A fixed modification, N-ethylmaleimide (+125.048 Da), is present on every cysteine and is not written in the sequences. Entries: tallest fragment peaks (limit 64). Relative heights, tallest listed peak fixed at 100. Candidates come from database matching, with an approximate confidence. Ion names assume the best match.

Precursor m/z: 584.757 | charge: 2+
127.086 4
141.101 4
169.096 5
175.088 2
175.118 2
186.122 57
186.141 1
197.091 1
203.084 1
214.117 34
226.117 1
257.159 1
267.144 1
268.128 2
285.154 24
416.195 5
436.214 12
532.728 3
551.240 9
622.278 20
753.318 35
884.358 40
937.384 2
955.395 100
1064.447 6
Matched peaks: 175.118 -> y1, 436.214 -> y4, 551.240 -> y5, 622.278 -> y6, 753.318 -> y7, 884.358 -> y8, 955.395 -> y9, 214.117 -> b2, 285.154 -> b3, 416.195 -> b4, 937.384 -> y9-H2O, 197.091 -> b2-NH3, 267.144 -> b3-H2O, 268.128 -> b3-NH3, 186.122 -> a2, 257.159 -> a3, 175.088 -> AM-CO internal, 203.084 -> AM internal
Call: NVAMMADSSSR [near certain]
Modified residues: none; Measured neutral mass: 1167.499 Da; Order not shown by the fragments: N1-V2

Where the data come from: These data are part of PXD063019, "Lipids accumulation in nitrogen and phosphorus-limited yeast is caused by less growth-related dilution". The study covers Yarrowia lipolytica and Rhodotorula toruloides. Sample details: strain: IFO0880; material: cells; method: label-free data-dependent acquisition, Orbitrap Fusion Lumos. Proteins were cut into peptides with trypsin. Peptide fragmentation: HCD.